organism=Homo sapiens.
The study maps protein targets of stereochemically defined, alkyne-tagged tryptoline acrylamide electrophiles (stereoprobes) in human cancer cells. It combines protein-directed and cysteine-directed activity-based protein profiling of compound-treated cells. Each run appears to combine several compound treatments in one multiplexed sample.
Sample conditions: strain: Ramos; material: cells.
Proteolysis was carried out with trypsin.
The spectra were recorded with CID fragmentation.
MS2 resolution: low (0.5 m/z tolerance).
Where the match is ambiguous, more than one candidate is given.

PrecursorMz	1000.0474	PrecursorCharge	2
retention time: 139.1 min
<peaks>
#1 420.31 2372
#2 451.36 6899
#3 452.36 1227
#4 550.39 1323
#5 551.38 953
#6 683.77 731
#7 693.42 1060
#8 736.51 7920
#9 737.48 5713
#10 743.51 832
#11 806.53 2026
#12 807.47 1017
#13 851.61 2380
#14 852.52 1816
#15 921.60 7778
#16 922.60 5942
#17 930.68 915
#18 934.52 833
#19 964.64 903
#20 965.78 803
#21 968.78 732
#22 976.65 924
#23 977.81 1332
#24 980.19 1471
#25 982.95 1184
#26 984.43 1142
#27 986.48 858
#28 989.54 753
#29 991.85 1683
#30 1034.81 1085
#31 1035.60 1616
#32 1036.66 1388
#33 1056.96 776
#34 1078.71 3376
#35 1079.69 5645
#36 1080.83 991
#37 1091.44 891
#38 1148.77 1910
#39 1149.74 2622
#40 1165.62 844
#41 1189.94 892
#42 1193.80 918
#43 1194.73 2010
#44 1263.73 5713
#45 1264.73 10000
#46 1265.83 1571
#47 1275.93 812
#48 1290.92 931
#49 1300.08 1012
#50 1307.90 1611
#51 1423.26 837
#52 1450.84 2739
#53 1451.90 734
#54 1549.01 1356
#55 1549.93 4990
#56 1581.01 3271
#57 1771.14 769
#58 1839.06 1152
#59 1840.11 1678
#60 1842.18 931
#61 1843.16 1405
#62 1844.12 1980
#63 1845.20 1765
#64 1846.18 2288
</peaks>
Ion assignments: y3 736.51, b5 921.60, y1 451.36, b8 1263.73, y6 1078.71, y4 851.61, b1 420.31, b4 806.53, b7 1148.77, b6 1035.60, y2 550.39, y1 isotope 452.36, b3 693.42, b4 isotope 807.47, y7 1193.80, y5 964.64
Putative peptide: [+304.2071]-DSWLDNIDWVK[+304.2071] 99%
Molecular formula: C80[13C]14H141N17[15N]4O26 | Calculated mass: 1998.0708 Da | Error: +4.7 ppm | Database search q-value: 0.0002 | Protein's organism: Homo sapiens